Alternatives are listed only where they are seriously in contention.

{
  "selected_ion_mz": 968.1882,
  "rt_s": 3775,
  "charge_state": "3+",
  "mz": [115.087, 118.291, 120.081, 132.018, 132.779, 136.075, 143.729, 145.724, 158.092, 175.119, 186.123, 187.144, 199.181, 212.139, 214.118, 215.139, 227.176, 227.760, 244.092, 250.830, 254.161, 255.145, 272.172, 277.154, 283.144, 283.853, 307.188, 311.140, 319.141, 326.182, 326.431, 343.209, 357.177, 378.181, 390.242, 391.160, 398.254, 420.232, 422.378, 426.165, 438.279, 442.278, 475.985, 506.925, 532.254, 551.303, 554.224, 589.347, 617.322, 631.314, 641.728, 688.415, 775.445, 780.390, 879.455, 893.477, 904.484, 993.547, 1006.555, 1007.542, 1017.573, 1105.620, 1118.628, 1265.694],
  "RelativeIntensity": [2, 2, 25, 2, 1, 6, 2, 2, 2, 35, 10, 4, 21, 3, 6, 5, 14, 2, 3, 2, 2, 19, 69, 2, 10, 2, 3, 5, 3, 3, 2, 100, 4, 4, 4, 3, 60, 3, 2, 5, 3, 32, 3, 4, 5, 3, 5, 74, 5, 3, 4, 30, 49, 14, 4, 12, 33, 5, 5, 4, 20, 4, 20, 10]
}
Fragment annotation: y1 175.119 | y2 272.172 | y3 343.209 | y4 442.278 | y5 589.347 | y6 688.415 | y7 775.445 | y8 904.484 | y9 1017.573 | y10 1118.628 | y11 1265.694 | b2 227.176 | b3 390.242 | b6 780.390 | b7 893.477 | b8 1006.555 | b9 1105.620 | y1-NH3 158.092 | y2-H2O 254.161 | y2-NH3 255.145 | y3-NH3 326.182 | y10-NH3^2+ 551.303 | a2 199.181 | internal VN-CO 186.123 | internal TL-CO 187.144 | internal VN 214.118 | internal TL 215.139 | internal DQ 244.092 | internal IY 277.154 | internal YF-CO 283.144 | internal YF 311.140 | internal GNF 319.141 | internal DQI 357.177 | internal FDQ 391.160 | internal YFD 426.165 | internal YFDQ 554.224 | Imm-F 120.081 | Imm-Y 136.075
Peptide candidates:
1) IIYFDQILVNVGNFFTLESVFVAPR isolated at M+1 80%
2) IIYFDQILVN[+0.9840]VGNFFTLESVFVAPR 5%
Protein: Cerebellin-4 (CBLN4, Q9NTU7); Organism: Homo sapiens; Observed mass: 2901.543 Da (M+1 peak)

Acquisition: Sample source (organism): Homo sapiens. Proteolytic enzyme: trypsin. MS/MS fragmentation: HCD.